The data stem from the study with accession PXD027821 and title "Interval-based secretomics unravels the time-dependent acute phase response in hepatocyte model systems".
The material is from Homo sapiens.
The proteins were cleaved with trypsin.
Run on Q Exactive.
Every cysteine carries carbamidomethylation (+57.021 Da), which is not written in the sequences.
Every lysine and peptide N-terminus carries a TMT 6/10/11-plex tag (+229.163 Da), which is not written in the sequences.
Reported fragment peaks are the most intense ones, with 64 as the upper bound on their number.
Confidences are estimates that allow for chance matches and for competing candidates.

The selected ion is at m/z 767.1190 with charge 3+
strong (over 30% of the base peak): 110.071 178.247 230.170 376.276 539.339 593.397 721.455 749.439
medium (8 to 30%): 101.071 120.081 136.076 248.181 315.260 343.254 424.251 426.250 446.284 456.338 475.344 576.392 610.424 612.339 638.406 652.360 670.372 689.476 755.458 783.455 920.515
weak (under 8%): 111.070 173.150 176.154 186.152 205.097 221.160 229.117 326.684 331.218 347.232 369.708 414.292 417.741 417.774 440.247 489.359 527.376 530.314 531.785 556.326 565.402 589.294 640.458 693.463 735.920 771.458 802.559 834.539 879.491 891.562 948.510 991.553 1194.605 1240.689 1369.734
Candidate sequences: {"LLHQLGFSDEQILTVK": "99%"}
Mods: only the fixed ones
Calculated mass: 2298.3353 Da
Matched intensity: 58%
Backbone bonds with an ion: 13 of 15
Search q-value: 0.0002
Neutral mass: 2298.335 Da
Peak identities: 376.276 [y1], 475.344 [y2], 576.392 [y3], 689.476 [y4], 802.559 [y5], 343.254 [b1], 456.338 [b2], 593.397 [b3], 721.455 [b4], 834.539 [b5], 417.774 [b5 2+], 891.562 [b6], 446.284 [b6 2+], 1240.689 [b9], 1369.734 [b10], 612.339 [b9-NH3 2+], 315.260 [a1], 565.402 [a3], 693.463 [a4], 205.097 [internal-GF], 101.071 [Imm-Q], 110.071 [Imm-H], 120.081 [Imm-F], 230.170 [tag ion]